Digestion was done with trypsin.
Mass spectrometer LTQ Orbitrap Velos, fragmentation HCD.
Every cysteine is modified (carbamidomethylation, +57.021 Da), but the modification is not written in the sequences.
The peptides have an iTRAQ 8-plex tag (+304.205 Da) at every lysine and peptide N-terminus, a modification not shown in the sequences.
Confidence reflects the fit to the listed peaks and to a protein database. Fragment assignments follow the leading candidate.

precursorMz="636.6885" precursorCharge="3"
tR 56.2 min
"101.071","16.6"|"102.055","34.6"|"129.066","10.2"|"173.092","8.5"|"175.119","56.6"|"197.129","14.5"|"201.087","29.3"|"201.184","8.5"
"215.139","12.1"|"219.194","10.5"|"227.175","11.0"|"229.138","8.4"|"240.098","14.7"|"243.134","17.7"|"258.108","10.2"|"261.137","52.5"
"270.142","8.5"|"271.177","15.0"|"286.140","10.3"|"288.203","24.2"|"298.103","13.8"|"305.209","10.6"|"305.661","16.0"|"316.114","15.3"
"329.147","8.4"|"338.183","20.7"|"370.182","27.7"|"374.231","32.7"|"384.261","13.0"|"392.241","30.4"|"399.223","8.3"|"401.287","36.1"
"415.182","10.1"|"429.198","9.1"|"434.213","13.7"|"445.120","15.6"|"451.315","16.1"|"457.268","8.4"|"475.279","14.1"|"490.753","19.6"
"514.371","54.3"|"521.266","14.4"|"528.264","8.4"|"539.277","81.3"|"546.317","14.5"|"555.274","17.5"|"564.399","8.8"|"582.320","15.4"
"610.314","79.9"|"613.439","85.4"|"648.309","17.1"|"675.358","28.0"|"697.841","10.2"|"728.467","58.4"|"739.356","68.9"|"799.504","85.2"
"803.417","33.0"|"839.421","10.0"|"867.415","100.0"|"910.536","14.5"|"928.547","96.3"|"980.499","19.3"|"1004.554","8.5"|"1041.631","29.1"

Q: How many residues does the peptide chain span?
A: Residues: 14.

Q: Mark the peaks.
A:
ion	m/z
immonium Q	101.071
immonium E	102.055
internal AE-28	173.092
y1	175.119
internal AE	201.087
internal IE-28	215.139
internal IL	227.175
internal EQ-18	240.098
internal IE	243.134
internal EQ	258.108
y2-17	271.177
internal ADV	286.140
y2	288.203
internal EAD-18	298.103
cleaved tag	305.209
internal EAD	316.114
internal AEQ	329.147
y3-17	384.261
b1	392.241
internal ADVI	399.223
y3	401.287
internal EADV	415.182
internal IEAD	429.198
b2-64	475.279
y4	514.371
b2-18	521.266
b2	539.277
b3-64	546.317
a3	582.320
b3	610.314
y5	613.439
b4-64	675.358
y6	728.467
b4	739.356
y7	799.504
b5-64	803.417
a5	839.421
b5	867.415
y8-18	910.536
y8	928.547
b6	980.499
y9	1041.631

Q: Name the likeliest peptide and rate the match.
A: SM(ox)AEQIEADVILLR, highly likely, 90%

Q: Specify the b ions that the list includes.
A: b1, b2, b3, b4, b5 and b6.

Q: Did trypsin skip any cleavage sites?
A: None were missed.